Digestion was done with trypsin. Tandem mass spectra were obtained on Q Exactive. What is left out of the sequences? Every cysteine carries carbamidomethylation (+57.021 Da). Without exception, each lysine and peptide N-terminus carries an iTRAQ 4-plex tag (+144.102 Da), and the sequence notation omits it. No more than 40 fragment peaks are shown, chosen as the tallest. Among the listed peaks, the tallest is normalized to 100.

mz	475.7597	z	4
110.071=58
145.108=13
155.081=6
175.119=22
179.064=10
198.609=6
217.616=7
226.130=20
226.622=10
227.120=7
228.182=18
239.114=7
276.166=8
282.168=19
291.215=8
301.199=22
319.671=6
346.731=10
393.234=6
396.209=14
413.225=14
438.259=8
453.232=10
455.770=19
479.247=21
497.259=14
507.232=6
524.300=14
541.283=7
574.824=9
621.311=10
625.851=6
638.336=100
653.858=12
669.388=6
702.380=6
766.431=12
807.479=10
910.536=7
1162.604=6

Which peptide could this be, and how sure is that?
{"HNTPGTTHKPQHTR": 0.99}

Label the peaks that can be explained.
immonium H: 110.071
intact tag: 145.108
internal-PG: 155.081
y1: 175.119
b2++: 198.609
internal-TH: 239.114
y2: 276.166
b1: 282.168
y5++: 319.671
b2: 396.209
y3: 413.225
y6++: 455.770
b3-H2O: 479.247
b3: 497.259
y7++: 524.300
y4: 541.283
y8++: 574.824
y5-NH3: 621.311
y5: 638.336
y10++: 653.858
y11++: 702.380
internal-PGTTHK: 766.431
y6: 910.536

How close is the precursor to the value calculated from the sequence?
We calculate m/z 475.7590, so the error is +1.6 ppm.

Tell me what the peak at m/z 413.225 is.
Ion: y3. m/z: 413.225. Corresponds to the last 3 residues (HTR), charge 1+.

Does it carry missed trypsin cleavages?
None were missed.

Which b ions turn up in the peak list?
b1, b2 and b3.